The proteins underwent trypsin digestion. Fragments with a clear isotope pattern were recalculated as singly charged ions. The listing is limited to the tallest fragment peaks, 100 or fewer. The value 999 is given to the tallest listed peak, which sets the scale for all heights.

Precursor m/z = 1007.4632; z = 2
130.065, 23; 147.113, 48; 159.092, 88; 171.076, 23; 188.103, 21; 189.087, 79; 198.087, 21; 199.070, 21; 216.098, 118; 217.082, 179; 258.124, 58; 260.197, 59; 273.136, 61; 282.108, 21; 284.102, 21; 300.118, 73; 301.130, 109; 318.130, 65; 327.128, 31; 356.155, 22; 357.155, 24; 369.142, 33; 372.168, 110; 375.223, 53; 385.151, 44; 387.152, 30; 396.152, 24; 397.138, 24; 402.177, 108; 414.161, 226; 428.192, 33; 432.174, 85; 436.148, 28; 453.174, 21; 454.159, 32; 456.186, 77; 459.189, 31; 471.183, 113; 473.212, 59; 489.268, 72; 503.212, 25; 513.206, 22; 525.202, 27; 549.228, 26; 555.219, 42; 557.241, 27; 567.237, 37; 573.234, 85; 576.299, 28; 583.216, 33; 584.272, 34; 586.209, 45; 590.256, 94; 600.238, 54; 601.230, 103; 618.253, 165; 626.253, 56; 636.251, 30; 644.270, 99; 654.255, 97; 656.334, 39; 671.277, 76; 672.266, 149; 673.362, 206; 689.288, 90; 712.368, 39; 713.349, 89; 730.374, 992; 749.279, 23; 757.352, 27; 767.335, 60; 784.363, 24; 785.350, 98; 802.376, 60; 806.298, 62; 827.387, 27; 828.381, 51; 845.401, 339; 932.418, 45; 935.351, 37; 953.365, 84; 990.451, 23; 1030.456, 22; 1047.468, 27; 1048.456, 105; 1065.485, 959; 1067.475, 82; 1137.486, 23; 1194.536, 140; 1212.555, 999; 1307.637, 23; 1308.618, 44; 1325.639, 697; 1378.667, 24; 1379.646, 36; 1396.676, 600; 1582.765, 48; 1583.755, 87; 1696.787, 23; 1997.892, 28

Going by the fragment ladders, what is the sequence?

Precursor m/z 1007.4632 at 2+ works out to 2012.912 Da neutral mass.

Reading from the C-terminal end, the y series starts at water plus a proton (19.018):
y1 147.113: +128.095 = K
y2 260.197: +113.084 = L/I
y3 375.223: +115.026 = D
y4 489.268: +114.045 = N
y5 576.299: +87.031 = S
y7 730.374: +154.075 = a mass that would fit G + P
y8 845.401: +115.027 = D
y10 1065.485: +220.084 = a mass that would fit G + Y
y11 1212.555: +147.070 = F
y12 1325.639: +113.084 = L/I
y13 1396.676: +71.037 = A
y14 1582.765: +186.089 = W
Taking the last y ion from MH+ leaves 431.15 = a gap of unknown composition

Starting from a proton (1.007), the b series reads from the N-terminus:
b2 217.082: +216.075 = a mass that would fit D + T, or E + S
b3 318.130: +101.048 = T
b4 432.174: +114.044 = N
b5 618.253: +186.079 = W
b6 689.288: +71.035 = A
b7 802.376: +113.088 = L/I

Putting the steps together: [gap 216.075]TNWALF[gap 220.084]D[gap 154.075]SNDLK. This is not a full sequence. Leu and Ile weigh the same, so both are written L.

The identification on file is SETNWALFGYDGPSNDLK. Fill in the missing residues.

Gap 216.075 -> SE (216.075)
Gap 220.084 -> GY (220.085)
Gap 154.075 -> GP (154.074)
Whole peptide: calculated 2012.912 Da, measured 2012.912.

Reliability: high
What each peak is: y1 at 147.113, imm W at 159.092, TN-28 internal at 188.103, a2 at 189.087, TN-18 internal at 198.087, b2-18 at 199.070, TN internal at 216.098, b2 at 217.082, WA internal at 258.124, y2 at 260.197, NW-28 internal at 273.136, b3-18 at 300.118, NW internal at 301.130, b3 at 318.130, GPSN internal at 356.155, NWA internal at 372.168, y3 at 375.223, TNW internal at 402.177, b4-18 at 414.161, b4 at 432.174, TNWA internal at 473.212, y4 at 489.268, y5 at 576.299, a5 at 590.256, b5-18 at 600.238, b5-17 at 601.230, b5 at 618.253, b6-18 at 671.277, b6-17 at 672.266, b6 at 689.288, y7-18 at 712.368, y7-17 at 713.349, y7 at 730.374, b7-18 at 784.363, b7-17 at 785.350, b7 at 802.376, y8-18 at 827.387, y8-17 at 828.381, y8 at 845.401, b8-17 at 932.418, y9-18 at 990.451, y10-18 at 1047.468, y10-17 at 1048.456, y10 at 1065.485, y11-18 at 1194.536, y11 at 1212.555, y12-18 at 1307.637, y12-17 at 1308.618, y12 at 1325.639, y13-18 at 1378.667, y13-17 at 1379.646, y13 at 1396.676, y14 at 1582.765, y14 13C at 1583.755, y15 at 1696.787